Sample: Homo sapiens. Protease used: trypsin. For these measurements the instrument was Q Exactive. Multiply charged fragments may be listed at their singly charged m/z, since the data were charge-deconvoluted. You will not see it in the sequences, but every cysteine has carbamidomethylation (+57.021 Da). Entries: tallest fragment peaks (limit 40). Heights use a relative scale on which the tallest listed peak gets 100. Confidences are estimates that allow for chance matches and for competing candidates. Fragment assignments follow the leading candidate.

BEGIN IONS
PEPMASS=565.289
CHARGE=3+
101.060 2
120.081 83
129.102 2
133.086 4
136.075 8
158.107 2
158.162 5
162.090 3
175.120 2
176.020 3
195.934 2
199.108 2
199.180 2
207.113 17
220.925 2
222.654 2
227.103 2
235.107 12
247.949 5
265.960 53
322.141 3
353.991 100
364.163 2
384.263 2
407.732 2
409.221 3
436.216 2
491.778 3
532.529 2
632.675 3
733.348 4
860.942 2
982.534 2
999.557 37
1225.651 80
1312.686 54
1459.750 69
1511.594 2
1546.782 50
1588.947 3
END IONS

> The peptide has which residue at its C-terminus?
R, that is, arginine.

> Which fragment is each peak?
175.120 is y1, 222.654 is y3^2+, 999.557 is y8, 1225.651 is y10, 1312.686 is y11, 1459.750 is y12, 1546.782 is y13, 235.107 is b2, 982.534 is y8-NH3, 364.163 is b3-H2O, 207.113 is a2, 199.108 is int PT, 227.103 is int PE, 322.141 is int SFS, 120.081 is immonium F

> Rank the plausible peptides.
FSFSPEPTLEDIRR
How sure: secure, 99%
Lower-ranked matches: none in contention

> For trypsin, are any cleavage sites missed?
1 missed, following R13.

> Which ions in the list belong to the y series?
y1, y3, y8, y10, y11, y12 and y13.

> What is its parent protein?
dCTP pyrophosphatase 1 (DCTPP1, Q9H773), residues 23 to 36.

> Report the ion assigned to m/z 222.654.
m/z 222.654 is assigned as y3^2+, that is, the last 3 residues (IRR), charge 2+.